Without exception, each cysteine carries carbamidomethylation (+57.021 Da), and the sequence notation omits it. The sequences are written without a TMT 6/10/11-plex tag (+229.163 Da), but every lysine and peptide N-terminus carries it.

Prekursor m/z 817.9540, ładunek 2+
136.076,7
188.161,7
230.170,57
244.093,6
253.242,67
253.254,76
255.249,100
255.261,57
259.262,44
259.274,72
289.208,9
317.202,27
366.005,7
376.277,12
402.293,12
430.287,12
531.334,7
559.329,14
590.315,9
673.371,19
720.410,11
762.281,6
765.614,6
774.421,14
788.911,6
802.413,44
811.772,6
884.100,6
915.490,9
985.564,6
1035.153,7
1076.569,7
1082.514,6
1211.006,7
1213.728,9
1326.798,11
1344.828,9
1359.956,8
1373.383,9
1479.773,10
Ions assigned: whole tag (230.170) | a1 (289.208) | b1 (317.202) | y1 (376.277) | a2 (402.293) | b2 (430.287) | a3 (531.334) | b3 (559.329) | b4 (673.371) | y4 (720.410) | a5 (774.421) | b5 (802.413) | b6 (915.490) | y7 (1076.569)
Best hit: SIENEIQESK
Confidence in the match: very strong
Theoretical neutral mass: 1633.8929 Da
Precursor error: +0.4 ppm
Bonds covered: 7 of 9

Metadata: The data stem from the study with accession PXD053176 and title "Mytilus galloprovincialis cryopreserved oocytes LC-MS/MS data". Derived from Mytilus galloprovincialis. Digestion of the proteins employed trypsin. The instrument used was LTQ Orbitrap Elite.